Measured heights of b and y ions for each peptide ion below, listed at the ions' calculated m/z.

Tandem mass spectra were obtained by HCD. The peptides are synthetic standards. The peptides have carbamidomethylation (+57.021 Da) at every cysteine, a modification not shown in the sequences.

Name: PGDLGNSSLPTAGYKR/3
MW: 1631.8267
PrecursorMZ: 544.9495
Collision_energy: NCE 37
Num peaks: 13
155.08 178 b2+
175.12 294 y1+
270.11 262 b3+
383.19 119 b4+
396.72 248 y7++
440.21 128 b5+
523.30 175 y4+
554.26 135 b6+
594.34 297 y5+
641.29 71 b7+
695.38 407 y6+
728.32 93 b8+
792.44 999 y7+

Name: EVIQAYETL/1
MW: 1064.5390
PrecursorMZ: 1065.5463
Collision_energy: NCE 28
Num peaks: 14
132.10 20 y1+
229.12 371 b2+
233.15 105 y2+
342.20 228 b3+
362.19 32 y3+
470.26 401 b4+
525.26 64 y4+
541.30 999 b5+
596.29 43 y5+
704.36 326 b6+
724.35 122 y6+
833.40 200 b7+
837.44 39 y7+
934.45 103 b8+

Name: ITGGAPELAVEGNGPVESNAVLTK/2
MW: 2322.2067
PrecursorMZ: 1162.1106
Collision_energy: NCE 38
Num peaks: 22
147.11 425 y1+
215.14 579 b2+
248.16 963 y2+
272.16 74 b3+
329.18 210 b4+
361.24 999 y3+
400.22 504 b5+
460.31 512 y4+
497.27 159 b6+
531.35 419 y5+
626.31 379 b7+
645.39 360 y6+
732.43 761 y7+
739.40 97 b8+
861.47 392 y8+
1057.59 289 y10+
1114.61 455 y11+
1228.65 134 y12+
1285.67 416 y13+
1414.72 278 y14+
1513.79 168 y15+
1584.82 178 y16+

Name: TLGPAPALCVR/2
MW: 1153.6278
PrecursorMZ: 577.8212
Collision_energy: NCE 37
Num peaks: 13
175.12 168 y1+
215.14 110 b2+
272.16 48 b3+
274.19 21 y2+
358.20 493 y6++
369.21 21 b4+
434.22 64 y3+
547.30 185 y4+
618.34 193 y5+
715.39 999 y6+
786.43 204 y7+
883.48 158 y8+
940.50 617 y9+

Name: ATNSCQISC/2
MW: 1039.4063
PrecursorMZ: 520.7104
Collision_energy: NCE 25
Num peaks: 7
179.05 877 y1+
266.08 999 y2+
374.17 61 b4+
379.16 48 y3+
662.26 174 b6+
775.34 150 b7+
862.37 70 b8+

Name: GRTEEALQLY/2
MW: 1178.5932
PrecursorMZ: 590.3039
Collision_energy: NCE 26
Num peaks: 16
182.08 326 y1+
214.13 9 b2+
295.17 473 y2+
315.18 5 b3+
322.65 48 b6++
379.20 300 b7++
423.22 55 y3+
443.22 359 b8++
444.22 53 b4+
499.77 168 b9++
536.31 7 y4+
573.26 67 b5+
644.30 293 b6+
757.38 366 b7+
885.44 999 b8+
998.53 195 b9+

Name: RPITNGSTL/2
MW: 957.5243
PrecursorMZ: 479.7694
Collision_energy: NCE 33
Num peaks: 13
132.10 750 y1+
233.15 773 y2+
254.16 114 b2+
291.67 31 b5++
320.18 120 y3+
320.18 120 b6++
367.25 336 b3+
414.22 31 b8++
468.29 185 b4+
582.34 280 b5+
639.36 957 b6+
726.39 999 b7+
827.44 636 b8+

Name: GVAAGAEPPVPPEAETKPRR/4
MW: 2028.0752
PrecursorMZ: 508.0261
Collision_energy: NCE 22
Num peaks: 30
157.10 114 b2+
175.12 8 y1+
228.13 143 b3+
299.17 84 b4+
329.21 6 y5++
356.19 16 b5+
361.87 4 y9+++
394.22 641 y10+++
427.23 34 b6+
429.25 7 y7++
459.59 26 y12+++
491.94 923 y13+++
493.77 7 y8++
534.96 19 y14+++
542.30 141 y9++
556.27 125 b7+
558.64 4 y15+++
577.64 53 y16+++
590.83 999 y10++
601.32 43 y17+++
619.00 15 b19+++
625.00 89 y18+++
640.36 37 y11++
653.33 90 b8+
688.89 230 y12++
737.41 467 y13++
750.38 30 b9+
801.93 33 y14++
849.45 109 b10+
865.96 14 y16++

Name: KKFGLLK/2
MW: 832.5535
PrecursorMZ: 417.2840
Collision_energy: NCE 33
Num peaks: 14
147.11 913 y1+
231.15 46 b4++
257.20 270 b2+
260.20 502 y2+
344.23 18 b6++
353.24 54 y6++
373.28 71 y3+
404.27 62 b3+
430.30 286 y4+
461.29 24 b4+
574.37 289 b5+
577.37 999 y5+
687.46 300 b6+
705.47 824 y6+